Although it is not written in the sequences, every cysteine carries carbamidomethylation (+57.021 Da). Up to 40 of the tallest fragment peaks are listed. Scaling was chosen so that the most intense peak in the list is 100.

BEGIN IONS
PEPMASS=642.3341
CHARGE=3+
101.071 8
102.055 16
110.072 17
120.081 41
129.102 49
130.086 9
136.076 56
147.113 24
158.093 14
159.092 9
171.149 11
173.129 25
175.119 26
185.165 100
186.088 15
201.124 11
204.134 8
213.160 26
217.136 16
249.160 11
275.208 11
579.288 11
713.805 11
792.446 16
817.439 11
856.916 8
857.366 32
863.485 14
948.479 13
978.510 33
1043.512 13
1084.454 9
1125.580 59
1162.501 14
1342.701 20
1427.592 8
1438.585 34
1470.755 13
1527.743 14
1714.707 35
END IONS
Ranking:
1) LVNASDSIFN(+0.98)ASTTLDKK: 0.90
Modifications: deamidation on N10
Mass error: +0.8 ppm
Bond coverage: 8 of 17
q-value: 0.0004
Taxon: Trypanosoma brucei
Precursor neutral mass: 1923.980 Da
Residues whose order the peaks leave open: L1-V2, N3-A4, S5-I8, S12-D16
Peaks accounted for:
120.081,immonium F
129.102,y1-H2O
130.086,y1-NH3
147.113,y1
158.093,NA-CO internal
173.129,SI-CO internal
185.165,a2
186.088,NA internal
201.124,SI internal
213.160,b2
275.208,y2
792.446,y7
856.916,y16^2
863.485,y8
978.510,y9
1125.580,y10
1527.743,y14

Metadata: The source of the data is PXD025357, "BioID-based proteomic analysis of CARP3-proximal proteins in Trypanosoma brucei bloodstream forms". Organism of origin: Trypanosoma brucei. Recorded for this sample: material: cells; time: bloodstream form. Enzymatic digestion was performed using trypsin. Acquisition instrument: Q Exactive. Fragment peaks have been charge-reduced to 1+ wherever their charge could be determined.